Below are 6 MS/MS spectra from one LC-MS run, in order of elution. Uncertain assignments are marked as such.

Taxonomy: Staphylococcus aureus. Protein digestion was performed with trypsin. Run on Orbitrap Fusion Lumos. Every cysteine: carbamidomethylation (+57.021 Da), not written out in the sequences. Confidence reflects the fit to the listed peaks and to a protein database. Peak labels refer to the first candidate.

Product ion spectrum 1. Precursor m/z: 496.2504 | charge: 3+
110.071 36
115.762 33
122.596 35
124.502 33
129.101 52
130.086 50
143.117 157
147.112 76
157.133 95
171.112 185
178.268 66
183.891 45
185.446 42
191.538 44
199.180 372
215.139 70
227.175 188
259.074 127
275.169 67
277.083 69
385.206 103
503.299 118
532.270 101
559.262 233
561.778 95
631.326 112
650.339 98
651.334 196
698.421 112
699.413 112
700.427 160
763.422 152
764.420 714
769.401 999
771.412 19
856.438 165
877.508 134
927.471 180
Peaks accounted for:
ion	m/z
imm(H)	110.071
y1-18	129.101
y1-17	130.086
a2	143.117
y1	147.112
b2	171.112
y6(2+)	385.206
y4	559.262
y6	769.401
y7	856.438
y8	927.471
Proposed peptides:
1) VAIEM[+15.9949]ASPLGW[+31.9898]HK - 85%

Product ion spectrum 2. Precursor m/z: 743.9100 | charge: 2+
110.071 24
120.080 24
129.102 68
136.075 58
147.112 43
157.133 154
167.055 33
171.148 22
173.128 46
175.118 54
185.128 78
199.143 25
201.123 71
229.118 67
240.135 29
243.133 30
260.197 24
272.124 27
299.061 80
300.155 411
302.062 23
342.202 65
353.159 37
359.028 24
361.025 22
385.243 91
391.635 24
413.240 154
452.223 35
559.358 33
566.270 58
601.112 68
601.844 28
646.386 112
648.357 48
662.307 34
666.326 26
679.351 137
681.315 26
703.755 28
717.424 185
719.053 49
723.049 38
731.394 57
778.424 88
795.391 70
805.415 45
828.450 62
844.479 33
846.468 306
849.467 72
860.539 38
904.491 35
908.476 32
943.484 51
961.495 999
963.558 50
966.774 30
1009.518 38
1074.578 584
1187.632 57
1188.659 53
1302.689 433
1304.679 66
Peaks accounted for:
ion	m/z
a2	157.133
y1	175.118
b2	185.128
internal-ID-28	201.123
internal-ID	229.118
b3	300.155
internal-IDL	342.202
a4	385.243
b4	413.240
y4	559.358
y5	646.386
y6	717.424
y7-18	828.450
y7	846.468
y8-18	943.484
y8	961.495
y9	1074.578
y11	1302.689
Proposed peptides:
1) AIDLIDEASSK[+70.0419]VR - 90%

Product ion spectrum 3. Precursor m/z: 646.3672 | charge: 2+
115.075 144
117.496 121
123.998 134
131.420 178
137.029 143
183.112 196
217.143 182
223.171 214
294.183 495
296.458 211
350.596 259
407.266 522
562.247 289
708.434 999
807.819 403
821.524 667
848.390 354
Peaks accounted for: no assignments
Proposed peptides: unknown

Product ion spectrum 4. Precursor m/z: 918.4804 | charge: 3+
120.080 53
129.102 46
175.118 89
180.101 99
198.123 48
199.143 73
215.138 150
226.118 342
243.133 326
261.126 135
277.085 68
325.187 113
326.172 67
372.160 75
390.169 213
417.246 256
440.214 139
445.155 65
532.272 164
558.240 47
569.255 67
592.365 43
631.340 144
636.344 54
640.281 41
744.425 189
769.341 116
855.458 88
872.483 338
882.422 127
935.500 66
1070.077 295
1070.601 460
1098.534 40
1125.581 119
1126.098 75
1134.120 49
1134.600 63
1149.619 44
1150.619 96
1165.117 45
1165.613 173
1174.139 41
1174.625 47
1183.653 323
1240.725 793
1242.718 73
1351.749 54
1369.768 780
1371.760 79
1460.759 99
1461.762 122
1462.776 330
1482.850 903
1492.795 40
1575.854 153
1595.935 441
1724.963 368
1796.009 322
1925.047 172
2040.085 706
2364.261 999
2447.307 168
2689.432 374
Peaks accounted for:
ion	m/z
y1	175.118
internal-PQ-28	198.123
a2	215.138
internal-PQ	226.118
b2	243.133
internal-EM[+15.9949]	277.085
internal-PQV	325.187
b3-64	326.172
b3-18	372.160
b3	390.169
y3	417.246
internal-PQVD	440.214
internal-DEAE	445.155
y4	532.272
internal-PQVDE	569.255
y5	631.340
y6	744.425
y7-17	855.458
y7	872.483
y18(2+)	1070.077
y10	1240.725
y11-18	1351.749
y11	1369.768
y12	1482.850
y13	1595.935
y14	1724.963
y15	1796.009
y16	1925.047
y17	2040.085
y20	2364.261
y21-64	2447.307
Proposed peptides:
1) LEM[+15.9949]PQVDEAELLEGLK[+70.0419]QLVDIER - 40%
2) LEM[+15.9949]PQVDEAELLEGLK[+70.0419]QLVDLER - 40%
I/L variants: identical fragment masses.

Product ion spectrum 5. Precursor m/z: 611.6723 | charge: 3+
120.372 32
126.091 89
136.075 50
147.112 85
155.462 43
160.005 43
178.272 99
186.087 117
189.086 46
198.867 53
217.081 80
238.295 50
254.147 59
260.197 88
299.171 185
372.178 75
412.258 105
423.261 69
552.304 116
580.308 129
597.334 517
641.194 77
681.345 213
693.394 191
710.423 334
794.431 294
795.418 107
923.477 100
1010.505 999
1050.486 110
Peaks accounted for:
ion	m/z
imm(K(ac)-17)	126.091
imm(Y)	136.075
y1	147.112
b2	186.087
internal-SE-28	189.086
internal-SE	217.081
y2	260.197
b3	299.171
internal-ELE	372.178
b7(2+)	412.258
y3	423.261
y4	552.304
b5-17	580.308
b5	597.334
y5	681.345
b6-17	693.394
b6	710.423
y6	794.431
y7	923.477
y8	1010.505
Proposed peptides:
1) ANIQK[+42.0106]LISELEEYIK - 90%

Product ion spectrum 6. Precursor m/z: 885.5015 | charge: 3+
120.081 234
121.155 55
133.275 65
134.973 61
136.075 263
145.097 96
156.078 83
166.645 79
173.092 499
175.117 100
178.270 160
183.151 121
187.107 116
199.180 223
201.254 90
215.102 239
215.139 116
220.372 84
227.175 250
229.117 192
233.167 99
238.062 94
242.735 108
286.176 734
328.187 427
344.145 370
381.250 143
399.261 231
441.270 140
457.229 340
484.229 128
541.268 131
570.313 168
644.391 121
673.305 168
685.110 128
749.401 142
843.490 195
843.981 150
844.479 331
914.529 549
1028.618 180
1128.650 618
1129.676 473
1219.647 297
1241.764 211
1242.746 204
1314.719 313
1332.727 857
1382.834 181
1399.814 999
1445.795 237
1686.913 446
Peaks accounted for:
ion	m/z
a2	145.097
b2	173.092
b3	286.176
internal-IDD	344.145
b4-18	381.250
b4	399.261
internal-IIDD	457.229
y5	644.391
y7	843.490
y16(2+)	843.981
y8	914.529
y10	1128.650
y11	1241.764
y13	1399.814
y16	1686.913
Proposed peptides:
1) TAIIIDDIIDTAGTITLAAQALK[+70.0419]DK - 15%
2) TAIIIDDIIDTAGTITLAAQALKDK[+70.0419] - 10%
The fragments leave the site open.